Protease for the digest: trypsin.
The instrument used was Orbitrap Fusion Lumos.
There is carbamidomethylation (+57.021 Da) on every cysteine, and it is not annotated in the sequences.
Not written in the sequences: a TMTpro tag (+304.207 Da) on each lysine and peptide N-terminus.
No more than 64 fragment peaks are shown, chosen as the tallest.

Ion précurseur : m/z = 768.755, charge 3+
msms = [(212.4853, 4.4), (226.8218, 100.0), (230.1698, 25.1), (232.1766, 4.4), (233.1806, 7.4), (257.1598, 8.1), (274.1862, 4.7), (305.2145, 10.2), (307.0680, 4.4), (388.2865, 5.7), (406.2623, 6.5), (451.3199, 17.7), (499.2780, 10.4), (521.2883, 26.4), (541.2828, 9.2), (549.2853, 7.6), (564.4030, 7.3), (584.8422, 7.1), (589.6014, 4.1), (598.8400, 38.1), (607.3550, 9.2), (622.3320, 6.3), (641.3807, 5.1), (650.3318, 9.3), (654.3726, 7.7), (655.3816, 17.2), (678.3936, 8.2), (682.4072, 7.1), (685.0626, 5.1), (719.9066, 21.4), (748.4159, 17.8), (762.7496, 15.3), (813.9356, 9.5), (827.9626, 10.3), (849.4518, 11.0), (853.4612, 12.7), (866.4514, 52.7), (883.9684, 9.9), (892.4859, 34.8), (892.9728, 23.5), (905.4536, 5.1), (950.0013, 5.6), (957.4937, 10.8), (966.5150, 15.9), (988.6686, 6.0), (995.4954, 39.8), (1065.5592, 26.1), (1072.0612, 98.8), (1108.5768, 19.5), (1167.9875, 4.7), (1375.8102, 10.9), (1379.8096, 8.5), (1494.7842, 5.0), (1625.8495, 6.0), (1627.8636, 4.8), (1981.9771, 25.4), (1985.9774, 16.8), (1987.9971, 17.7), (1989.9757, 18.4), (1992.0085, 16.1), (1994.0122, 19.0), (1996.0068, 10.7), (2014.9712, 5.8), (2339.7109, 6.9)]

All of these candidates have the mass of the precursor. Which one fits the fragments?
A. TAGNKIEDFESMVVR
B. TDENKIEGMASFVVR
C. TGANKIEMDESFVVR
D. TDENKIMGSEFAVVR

B. Per candidate, the matched b and y ions number 5 for A, 21 for B, 8 for C and 13 for D.

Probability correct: 99%
Peak assignments:
274.1862 → y2
607.3550 → y5
678.3936 → y6
866.4514 → y8
995.4954 → y9
1108.5768 → y10
827.9626 → y12++
892.4859 → y13++
950.0013 → y14++
406.2623 → b1
521.2883 → b2
650.3318 → b3
598.8400 → b5++
655.3816 → b6++
719.9066 → b7++
748.4159 → b8++
813.9356 → b9++
849.4518 → b10++
892.9728 → b11++
966.5150 → b12++
1065.5592 → b14++
257.1598 → y2-NH3
883.9684 → b11-H2O++
957.4937 → b12-H2O++
622.3320 → a3
762.7496 → precursor-H2O+++
305.2145 → intact tag